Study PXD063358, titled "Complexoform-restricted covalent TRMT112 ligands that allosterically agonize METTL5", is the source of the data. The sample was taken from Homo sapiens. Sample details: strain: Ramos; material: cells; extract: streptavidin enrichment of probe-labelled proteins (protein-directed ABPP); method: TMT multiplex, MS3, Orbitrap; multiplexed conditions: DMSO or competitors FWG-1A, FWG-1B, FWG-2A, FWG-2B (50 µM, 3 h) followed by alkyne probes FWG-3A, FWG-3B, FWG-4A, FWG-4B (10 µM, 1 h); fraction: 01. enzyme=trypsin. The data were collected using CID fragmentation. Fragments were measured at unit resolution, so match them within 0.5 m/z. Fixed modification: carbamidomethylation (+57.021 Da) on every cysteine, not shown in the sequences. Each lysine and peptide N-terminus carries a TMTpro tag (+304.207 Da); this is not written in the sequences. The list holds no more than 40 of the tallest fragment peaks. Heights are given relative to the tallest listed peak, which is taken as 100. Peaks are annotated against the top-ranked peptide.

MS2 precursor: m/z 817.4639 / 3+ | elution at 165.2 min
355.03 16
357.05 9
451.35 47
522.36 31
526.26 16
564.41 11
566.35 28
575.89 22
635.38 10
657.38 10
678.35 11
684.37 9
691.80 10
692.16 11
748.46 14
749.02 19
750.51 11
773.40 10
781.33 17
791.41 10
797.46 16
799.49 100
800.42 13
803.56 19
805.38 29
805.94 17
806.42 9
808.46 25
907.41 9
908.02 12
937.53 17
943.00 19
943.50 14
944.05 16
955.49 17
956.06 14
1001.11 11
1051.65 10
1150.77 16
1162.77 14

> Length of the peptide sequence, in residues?
The peptide has 15 residues.

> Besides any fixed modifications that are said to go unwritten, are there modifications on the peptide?
No.

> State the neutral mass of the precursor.
2449.370 Da, obtained as 3 × (m/z − 1.00728).

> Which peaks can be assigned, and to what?
y1 +K 451.35
y2 +D 566.35
y4 +NQ 808.46
y5 +E 937.53
b3 +LFL 678.35
b6 +PLY 1051.65
b7 +V 1150.77
b7 2+ 575.89
b8 2+ +Y 657.38
b13 2+ 943.00
y4-NH3 791.41
b10-H2O 2+ 748.46
b9-H2O 2+ or y9-NH3 2+ 692.16

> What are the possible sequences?
LFLPLYVYSLENQDK
P(correct): 99%

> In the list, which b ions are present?
b3, b6, b7, b8 and b13.

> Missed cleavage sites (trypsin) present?
The peptide contains none.

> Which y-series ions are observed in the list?
y1, y2, y4 and y5.

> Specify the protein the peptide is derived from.
Protein CLEC16A (CLEC16A, Q2KHT3), residues 287 to 301.